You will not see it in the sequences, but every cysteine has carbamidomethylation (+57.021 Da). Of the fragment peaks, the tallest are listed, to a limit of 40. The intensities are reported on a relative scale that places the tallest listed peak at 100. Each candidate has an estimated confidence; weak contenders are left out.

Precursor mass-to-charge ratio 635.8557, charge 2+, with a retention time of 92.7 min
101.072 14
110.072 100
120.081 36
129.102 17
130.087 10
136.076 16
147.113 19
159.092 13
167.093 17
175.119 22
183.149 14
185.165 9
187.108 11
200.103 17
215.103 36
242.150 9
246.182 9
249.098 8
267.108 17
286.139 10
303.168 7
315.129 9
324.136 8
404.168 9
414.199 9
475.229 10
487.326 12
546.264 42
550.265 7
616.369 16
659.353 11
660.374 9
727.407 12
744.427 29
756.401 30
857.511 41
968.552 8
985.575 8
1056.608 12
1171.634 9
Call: VDAQLQELQVK
Conf.: 0.99
PTMs: none
Precursor mass error: +3.1 ppm
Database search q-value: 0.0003
Protein: Myosin-9 (MYH9, P14105)
Location: 1250-1260
What each peak is:
147.113	y1+ +K
246.182	y2+ +V
487.326	y4+ +LQ
616.369	y5+ +E
744.427	y6+ +Q
857.511	y7+ +L
985.575	y8+ +Q
1056.608	y9+ +A
1171.634	y10+ +D
215.103	b2+ +VD
286.139	b3+ +A
414.199	b4+ +Q
129.102	y1-H2O+
130.087	y1-NH3+
727.407	y6-NH3+
968.552	y8-NH3+
187.108	a2+
315.129	internal DAQ
101.072	Q immonium

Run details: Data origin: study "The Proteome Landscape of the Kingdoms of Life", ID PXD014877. Sample details: organism: Gallus gallus; fraction: high-pH fraction 7. The enzyme used for digestion was trypsin. Mass spectrometer: Q Exactive. Fragmentation method: HCD.